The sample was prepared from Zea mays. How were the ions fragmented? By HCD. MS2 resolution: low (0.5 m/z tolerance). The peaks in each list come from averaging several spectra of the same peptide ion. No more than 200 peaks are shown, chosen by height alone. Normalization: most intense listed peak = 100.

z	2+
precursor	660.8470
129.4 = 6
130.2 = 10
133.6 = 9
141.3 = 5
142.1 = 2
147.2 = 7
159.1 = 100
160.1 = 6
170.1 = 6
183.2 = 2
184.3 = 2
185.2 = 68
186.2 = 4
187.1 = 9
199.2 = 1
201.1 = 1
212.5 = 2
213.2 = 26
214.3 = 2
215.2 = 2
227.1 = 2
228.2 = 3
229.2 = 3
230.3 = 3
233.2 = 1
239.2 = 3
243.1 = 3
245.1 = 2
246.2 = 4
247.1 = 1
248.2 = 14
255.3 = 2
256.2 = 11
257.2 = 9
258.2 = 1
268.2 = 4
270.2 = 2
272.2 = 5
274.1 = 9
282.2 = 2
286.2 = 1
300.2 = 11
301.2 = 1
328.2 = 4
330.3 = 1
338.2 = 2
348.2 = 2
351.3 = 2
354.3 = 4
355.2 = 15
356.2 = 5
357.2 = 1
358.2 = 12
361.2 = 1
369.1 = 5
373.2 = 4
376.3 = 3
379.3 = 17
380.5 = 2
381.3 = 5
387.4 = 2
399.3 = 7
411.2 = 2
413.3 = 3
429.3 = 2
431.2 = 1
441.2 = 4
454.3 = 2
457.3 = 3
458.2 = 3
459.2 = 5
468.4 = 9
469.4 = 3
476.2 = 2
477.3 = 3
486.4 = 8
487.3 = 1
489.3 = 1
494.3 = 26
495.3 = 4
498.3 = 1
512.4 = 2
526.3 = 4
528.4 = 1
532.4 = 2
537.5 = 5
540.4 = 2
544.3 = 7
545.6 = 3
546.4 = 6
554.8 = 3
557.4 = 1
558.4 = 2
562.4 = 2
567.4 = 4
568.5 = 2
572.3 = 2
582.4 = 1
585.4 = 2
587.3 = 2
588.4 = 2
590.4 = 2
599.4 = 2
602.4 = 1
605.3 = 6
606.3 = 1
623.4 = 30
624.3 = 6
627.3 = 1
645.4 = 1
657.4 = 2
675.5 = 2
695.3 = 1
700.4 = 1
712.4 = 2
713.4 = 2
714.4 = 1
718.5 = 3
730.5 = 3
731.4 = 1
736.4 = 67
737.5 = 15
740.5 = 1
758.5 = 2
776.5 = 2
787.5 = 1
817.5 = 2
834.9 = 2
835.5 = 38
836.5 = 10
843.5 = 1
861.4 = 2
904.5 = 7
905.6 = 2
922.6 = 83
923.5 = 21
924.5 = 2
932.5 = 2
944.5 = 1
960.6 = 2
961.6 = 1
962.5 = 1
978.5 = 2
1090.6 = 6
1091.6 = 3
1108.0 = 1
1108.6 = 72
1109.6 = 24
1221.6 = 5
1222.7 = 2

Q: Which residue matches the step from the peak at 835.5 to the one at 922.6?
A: The match is serine (S): gap 87.1, residue mass 87.0.

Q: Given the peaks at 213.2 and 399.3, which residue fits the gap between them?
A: The gap is 186.1, which matches tryptophan (W), residue mass 186.1.

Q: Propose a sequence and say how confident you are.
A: VLWSVIEDMTK (very high)

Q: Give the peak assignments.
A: 130.2 -> y1-NH3, 147.2 -> y1, 159.1 -> immonium W, 185.2 -> a2, 213.2 -> b2, 230.3 -> y2-H2O, 248.2 -> y2, 379.3 -> y3, 380.5 -> y3 13C, 381.3 -> b3-H2O, 399.3 -> b3, 468.4 -> b4-H2O, 476.2 -> y4-H2O, 477.3 -> y4-NH3, 486.4 -> b4, 487.3 -> b4 13C, 494.3 -> y4, 495.3 -> y4 13C, 567.4 -> b5-H2O, 568.5 -> b5-H2O 13C, 605.3 -> y5-H2O, 623.4 -> y5, 624.3 -> y5 13C, 718.5 -> y6-H2O, 736.4 -> y6, 737.5 -> y6 13C, 835.5 -> y7, 836.5 -> y7 13C, 904.5 -> y8-H2O, 905.6 -> y8-H2O 13C, 922.6 -> y8, 923.5 -> y8 13C, 1090.6 -> y9-H2O, 1108.6 -> y9, 1109.6 -> y9 13C, 1221.6 -> y10, 1222.7 -> y10 13C

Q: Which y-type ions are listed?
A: y1, y2, y3, y4, y5, y6, y7, y8, y9 and y10.